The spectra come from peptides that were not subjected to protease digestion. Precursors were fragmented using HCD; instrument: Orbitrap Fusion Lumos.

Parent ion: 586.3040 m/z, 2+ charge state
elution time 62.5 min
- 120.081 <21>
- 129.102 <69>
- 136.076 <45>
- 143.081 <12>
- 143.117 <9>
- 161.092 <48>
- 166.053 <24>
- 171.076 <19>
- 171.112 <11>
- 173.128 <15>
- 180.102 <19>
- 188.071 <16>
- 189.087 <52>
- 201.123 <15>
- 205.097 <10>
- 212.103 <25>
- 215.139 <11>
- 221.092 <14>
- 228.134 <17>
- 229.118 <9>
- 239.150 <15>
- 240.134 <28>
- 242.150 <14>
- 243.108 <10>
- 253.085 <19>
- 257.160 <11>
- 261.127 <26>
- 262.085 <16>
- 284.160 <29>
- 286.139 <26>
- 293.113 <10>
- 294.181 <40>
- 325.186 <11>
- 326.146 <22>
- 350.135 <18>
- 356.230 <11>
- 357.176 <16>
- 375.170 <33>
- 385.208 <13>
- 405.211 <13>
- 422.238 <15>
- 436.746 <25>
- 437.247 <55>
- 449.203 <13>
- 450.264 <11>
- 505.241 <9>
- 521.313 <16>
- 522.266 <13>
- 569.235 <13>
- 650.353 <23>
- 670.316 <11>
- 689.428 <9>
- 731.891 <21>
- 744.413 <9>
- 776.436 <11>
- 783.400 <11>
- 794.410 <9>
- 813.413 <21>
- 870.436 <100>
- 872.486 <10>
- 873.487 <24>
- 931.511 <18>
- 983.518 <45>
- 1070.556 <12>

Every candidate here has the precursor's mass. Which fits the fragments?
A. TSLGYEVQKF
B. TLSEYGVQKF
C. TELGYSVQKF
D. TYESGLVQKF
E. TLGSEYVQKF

Candidate A. Matched b and y ions by option: 10 for A, 6 for B, 4 for C, 4 for D and 6 for E.

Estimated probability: 0.99
Explained peaks: 120.081 = immonium F, 136.076 = immonium Y, 161.092 = a2, 171.076 = b2-H2O, 189.087 = b2, 284.160 = b3-H2O, 294.181 = y2, 350.135 = int(GYE), 356.230 = int(VQK), 357.176 = int(EVQ), 405.211 = y3-NH3, 422.238 = y3, 449.203 = int(GYEV), 521.313 = y4, 522.266 = b5, 650.353 = y5, 813.413 = y6, 870.436 = y7, 983.518 = y8, 1070.556 = y9